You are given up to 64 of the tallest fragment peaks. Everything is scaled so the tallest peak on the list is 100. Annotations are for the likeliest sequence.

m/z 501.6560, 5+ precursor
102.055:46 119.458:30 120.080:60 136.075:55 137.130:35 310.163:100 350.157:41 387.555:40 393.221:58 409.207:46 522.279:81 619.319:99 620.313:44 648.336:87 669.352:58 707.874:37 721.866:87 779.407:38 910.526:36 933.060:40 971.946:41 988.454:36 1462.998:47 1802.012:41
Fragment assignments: {"102.055": "Imm-E", "120.080": "Imm-F", "136.075": "Imm-Y", "310.163": "y5++", "393.221": "y3+", "619.319": "y5+", "648.336": "b12++", "721.866": "b13++"}
Potential peptides: {"KKEVDAIHPGYGFLSENPEFAR": 0.60}
Measured neutral mass: 2503.244 Da

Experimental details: The sample comes from Eubacterium maltosivorans. Sample details: material: cells; medium: basal medium with 2.5 g/L peptone and 2.5 g/L yeast extract; time: late exponential phase. Protease: trypsin. The fragmentation method was HCD, and the measurements were made on Orbitrap Exploris 480.